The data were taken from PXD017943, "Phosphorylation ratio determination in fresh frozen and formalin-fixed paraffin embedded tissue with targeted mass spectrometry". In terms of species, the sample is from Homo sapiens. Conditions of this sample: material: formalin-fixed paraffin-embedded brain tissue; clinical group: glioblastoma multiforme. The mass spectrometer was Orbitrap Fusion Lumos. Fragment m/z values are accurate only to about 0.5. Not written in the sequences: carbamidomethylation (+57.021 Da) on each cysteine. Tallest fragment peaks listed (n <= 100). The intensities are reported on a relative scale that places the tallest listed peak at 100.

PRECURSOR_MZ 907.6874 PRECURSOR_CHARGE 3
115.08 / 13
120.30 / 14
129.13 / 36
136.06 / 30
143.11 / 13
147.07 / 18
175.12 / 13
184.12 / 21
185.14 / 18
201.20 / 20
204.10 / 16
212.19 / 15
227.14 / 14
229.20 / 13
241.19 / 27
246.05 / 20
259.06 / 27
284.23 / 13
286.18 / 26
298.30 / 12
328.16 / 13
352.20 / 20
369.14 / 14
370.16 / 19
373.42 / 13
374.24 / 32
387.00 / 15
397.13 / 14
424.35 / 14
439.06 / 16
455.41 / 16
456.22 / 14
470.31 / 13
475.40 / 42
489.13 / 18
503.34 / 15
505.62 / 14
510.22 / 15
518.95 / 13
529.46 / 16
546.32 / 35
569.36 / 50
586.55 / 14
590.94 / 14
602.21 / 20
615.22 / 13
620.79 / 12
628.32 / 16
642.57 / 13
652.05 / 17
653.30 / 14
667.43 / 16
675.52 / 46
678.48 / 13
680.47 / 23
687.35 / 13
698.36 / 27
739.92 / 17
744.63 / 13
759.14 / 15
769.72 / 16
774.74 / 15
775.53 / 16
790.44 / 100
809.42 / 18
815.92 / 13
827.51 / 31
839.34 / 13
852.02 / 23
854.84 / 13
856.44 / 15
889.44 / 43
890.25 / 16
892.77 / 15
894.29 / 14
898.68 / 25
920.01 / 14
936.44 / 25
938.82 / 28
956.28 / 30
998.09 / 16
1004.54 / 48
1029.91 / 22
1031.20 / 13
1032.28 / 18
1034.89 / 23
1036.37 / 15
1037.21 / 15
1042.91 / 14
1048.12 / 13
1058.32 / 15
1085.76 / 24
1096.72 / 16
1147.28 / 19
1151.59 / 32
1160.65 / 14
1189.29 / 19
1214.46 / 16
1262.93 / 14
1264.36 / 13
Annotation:
- 129.13: y1-H2O
- 147.07: y1
- 229.20: y2-NH3
- 286.18: b3
- 374.24: y4
- 470.31: b5-H3PO4
- 475.40: y5
- 546.32: y6
- 569.36: b6-H3PO4
- 675.52: y7
- 698.36: b7-H3PO4
- 790.44: y8
- 827.51: b8-H3PO4
- 889.44: y9
- 890.25: y9 isotope
- 1004.54: y10
- 1036.37: b9-H2O
- 1151.59: y11
- 1214.46: b11-H3PO4
Peptide call: GDLS[Phospho]DVEEEEEEEM[Oxidation]DVDEATGAVK - firm, 99%
PTMs: phosphorylation on S4 and oxidation on M14
Molecular formula: C105H166N25O55PS
Precursor error: -0.6 ppm
Intensity explained: 32%
Bond coverage: 10 of 23
Protein match: Paired amphipathic helix protein Sin3a (SIN3A, Q96ST3)
Residues: 829-852
Residues the ladder does not order: G1-L3, S4-E13, G21-V23